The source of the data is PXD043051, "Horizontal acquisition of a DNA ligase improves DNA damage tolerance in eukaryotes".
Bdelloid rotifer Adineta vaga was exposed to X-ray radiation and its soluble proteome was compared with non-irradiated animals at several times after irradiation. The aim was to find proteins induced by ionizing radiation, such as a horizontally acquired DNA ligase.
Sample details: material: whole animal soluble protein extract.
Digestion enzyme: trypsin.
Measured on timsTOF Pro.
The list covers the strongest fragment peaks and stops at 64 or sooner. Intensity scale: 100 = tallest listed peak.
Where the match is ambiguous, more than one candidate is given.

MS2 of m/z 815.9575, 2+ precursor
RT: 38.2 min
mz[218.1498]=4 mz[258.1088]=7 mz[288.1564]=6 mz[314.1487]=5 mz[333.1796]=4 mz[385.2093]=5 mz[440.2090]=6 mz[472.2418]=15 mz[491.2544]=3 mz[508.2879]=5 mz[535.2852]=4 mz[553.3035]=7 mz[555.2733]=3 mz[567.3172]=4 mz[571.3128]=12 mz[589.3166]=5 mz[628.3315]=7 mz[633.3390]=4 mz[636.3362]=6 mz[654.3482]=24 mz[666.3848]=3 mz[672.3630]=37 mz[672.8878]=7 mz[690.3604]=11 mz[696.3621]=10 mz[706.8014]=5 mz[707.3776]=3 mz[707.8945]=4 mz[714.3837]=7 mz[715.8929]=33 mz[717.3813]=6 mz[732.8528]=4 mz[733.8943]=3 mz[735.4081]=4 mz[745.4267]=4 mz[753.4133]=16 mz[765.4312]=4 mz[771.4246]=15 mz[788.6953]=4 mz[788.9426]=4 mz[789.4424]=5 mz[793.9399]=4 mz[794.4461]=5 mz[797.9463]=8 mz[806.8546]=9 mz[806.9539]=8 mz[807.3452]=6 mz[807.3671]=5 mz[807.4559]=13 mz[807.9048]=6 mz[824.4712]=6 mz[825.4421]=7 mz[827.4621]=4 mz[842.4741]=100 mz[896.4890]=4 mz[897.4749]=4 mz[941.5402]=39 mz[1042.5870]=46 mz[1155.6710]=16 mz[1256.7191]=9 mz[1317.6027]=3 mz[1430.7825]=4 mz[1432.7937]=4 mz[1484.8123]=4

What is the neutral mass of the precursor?
With 1.00728 as the proton mass, (m/z − 1.00728) × 2 = 1629.900 Da.

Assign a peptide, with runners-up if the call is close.
TVSSTLTVPLREEAK (0.99)

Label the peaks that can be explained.
- 842.4741: y7
- 1042.5870: y9
- 941.5402: y8
- 672.3630: b7-H2O
- 715.8929: y13 2+
- 1155.6710: b11
- 771.4246: b8-H2O
- 807.4559: p-H2O 2+ 13C
- 571.3128: b6-H2O
- 690.3604: b7
- 696.3621: internal PLREEA
- 1256.7191: y11
- 806.9539: p-H2O 2+
- 825.4421: y7-NH3
- 824.4712: y7-H2O
- 288.1564: b3
- 789.4424: b8
- 589.3166: b6
- 1430.7825: y13
- 765.4312: y14 2+
- 745.4267: y6
- 218.1498: y2
- 1484.8123: b14
- 707.3776: b13 2+
- 733.8943: b14-H2O 2+

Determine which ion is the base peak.
Assignment for m/z 842.4741: y7, i.e. the last 7 residues (PLREEAK), charge 1+.

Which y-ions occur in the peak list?
y2, y6, y7, y8, y9, y11, y13 and y14.

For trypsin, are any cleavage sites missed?
The chain stayed uncut after R11, which makes 1.